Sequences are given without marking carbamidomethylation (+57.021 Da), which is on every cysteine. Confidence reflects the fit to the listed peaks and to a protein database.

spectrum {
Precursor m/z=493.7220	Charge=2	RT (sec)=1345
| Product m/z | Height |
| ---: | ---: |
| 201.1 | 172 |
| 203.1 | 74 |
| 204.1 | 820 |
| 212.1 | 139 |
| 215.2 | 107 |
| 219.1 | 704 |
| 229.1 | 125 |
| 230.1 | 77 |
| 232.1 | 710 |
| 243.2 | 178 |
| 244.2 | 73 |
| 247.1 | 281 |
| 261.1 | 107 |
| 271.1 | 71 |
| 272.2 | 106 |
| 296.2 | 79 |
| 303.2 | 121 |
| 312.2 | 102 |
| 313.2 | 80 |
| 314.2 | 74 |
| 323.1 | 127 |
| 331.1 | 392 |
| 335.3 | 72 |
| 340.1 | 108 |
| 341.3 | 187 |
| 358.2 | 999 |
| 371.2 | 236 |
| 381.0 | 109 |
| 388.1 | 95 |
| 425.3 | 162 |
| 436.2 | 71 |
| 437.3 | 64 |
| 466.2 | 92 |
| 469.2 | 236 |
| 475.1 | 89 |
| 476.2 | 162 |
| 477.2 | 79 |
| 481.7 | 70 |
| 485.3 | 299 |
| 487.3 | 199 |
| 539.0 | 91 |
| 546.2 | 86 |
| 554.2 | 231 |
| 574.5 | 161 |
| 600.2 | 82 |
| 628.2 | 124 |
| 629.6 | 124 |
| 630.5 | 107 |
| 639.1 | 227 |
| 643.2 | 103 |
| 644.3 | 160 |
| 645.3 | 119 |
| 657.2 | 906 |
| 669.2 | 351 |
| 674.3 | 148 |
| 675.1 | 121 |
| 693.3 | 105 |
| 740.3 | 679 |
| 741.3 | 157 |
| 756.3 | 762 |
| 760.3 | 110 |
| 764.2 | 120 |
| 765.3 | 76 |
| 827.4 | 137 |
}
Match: DMADELHR
Confidence: very strong, 99%
Elemental formula: C39H63N13O15S | Calculated mass: 985.4287 Da | Error: +0.7 ppm | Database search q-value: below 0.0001 | Taxon: Bacillus subtilis
Fragment ions:
219.1  a2
229.1  b2-18
247.1  b2
312.2  y2
335.3  y5^2
425.3  y3
436.2  y7^2
554.2  y4
657.2  b6-18
669.2  y5
740.3  y6
741.3  y6 M+1

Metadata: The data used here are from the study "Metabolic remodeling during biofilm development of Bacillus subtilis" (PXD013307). The sample was obtained from Bacillus subtilis subsp. subtilis NCIB 3610 = ATCC 6051 = DSM 10. Sample conditions: strain: NCIB 3610; material: pellicle biofilm cells; time: 28 h. The digesting enzyme was trypsin. The peptide ions were fragmented by HCD. Expect fragment mass errors of up to 0.5 m/z.